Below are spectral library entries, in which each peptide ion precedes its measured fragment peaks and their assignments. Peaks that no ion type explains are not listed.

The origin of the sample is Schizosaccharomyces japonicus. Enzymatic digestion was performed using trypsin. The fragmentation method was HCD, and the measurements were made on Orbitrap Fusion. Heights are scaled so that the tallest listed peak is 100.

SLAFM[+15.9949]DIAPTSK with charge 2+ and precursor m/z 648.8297
1096.540:69 [y10] 1025.507:68 [y9] 878.431:94 [y8] 731.399:88 [y7] 616.375:29 [y6] 513.257:32 [y9++] 503.287:57 [y5] 432.248:100 [y4]
419.228:25 [b4] 272.162:43 [b3] 201.125:59 [b2] 173.130:51 [a2] 129.102:30 [y1-H2O] 120.081:30 [imm(F)]
Probability correct: 99%